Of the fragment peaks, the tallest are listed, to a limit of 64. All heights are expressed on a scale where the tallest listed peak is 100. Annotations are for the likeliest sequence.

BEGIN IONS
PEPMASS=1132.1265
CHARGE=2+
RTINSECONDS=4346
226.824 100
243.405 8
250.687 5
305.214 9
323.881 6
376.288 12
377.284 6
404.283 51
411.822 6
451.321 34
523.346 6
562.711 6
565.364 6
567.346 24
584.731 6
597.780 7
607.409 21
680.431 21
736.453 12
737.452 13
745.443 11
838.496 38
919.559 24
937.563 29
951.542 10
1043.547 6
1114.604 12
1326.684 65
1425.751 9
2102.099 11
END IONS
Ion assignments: 305.21: cleaved tag, 376.29: a1, 404.28: b1, 451.32: y1, 567.35: b2, 607.41: y3, 680.43: b3, 736.45: y4, 737.45: b4, 838.50: b5, 919.56: b6-H2O, 937.56: b6, 951.54: y6, 1114.60: y7, 1326.68: y9, 1425.75: y10
Best hit: [TMTpro]-VYLGTVPDYSQEGVK[TMTpro] (confident, 99%)
PTMs: a TMTpro tag on the N-terminus and a TMTpro tag on K15
Chemical formula: C91[13C]14H165N19[15N]4O31
Mass error: -0.4 ppm
Share of listed intensity explained: 67%
Bonds covered: 11 of 14
From protein: Component of the Tol biopolymer transport system (Bd2053, Q6MLF8)
Residues: 888-902
Measured neutral mass: 2262.238 Da

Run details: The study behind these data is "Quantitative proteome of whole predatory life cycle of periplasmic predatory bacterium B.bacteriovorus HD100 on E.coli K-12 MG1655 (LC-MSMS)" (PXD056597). This sample is of Bdellovibrio bacteriovorus HD100 origin. Sample details: strain: HD100 and K-12 MG1655; material: cell pellet; genotype: wild type; medium: Ca/HEPES buffer. Cleaved with trypsin. Instrument used: Orbitrap Fusion Lumos.